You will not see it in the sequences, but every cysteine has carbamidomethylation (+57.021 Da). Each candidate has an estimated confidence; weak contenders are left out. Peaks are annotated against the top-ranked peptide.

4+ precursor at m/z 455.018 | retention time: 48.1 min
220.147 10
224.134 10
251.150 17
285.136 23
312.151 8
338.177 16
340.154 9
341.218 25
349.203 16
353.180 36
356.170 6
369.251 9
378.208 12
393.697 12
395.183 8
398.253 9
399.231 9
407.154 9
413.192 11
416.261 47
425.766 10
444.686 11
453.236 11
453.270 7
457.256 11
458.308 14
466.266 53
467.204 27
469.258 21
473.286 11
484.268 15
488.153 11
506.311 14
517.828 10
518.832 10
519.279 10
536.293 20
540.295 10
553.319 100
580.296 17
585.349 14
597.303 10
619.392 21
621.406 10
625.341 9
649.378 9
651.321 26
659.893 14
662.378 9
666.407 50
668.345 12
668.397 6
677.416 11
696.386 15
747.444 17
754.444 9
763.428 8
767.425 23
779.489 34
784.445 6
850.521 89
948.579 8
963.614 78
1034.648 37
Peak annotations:
internal-LH 251.150
internal-FH 285.136
internal-LVQ 341.218
internal-FHA 356.170
internal-ALAL 369.251
y3-H2O 398.253
y3-NH3 399.231
internal-QFH 413.192
y3 416.261
y7(2+) 425.766
internal-FHAL 469.258
b9(2+) 484.268
y9(2+) 517.828
y4-NH3 536.293
y4 553.319
y5-NH3 649.378
y11(2+) 659.893
y5 666.407
y6 779.489
y7 850.521
y8 963.614
y9 1034.648
First choice: SALVQFHALALLHQIR
Estimated probability: 99%
Alternative assignments: none
PTMs: none
Intensity explained: 53%
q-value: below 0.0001
Source protein: Coatomer subunit gamma (At4g34450, Q0WW26)
Order not fixed by the main ion series: S1-Q5, F6-H7, Q14-R16

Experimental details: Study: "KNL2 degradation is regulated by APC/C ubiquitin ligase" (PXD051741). The sample was prepared from Arabidopsis thaliana. Sample conditions: extract: IgG bead affinity purification, in-gel tryptic digest. The enzyme used for digestion was trypsin. MS used: maXis.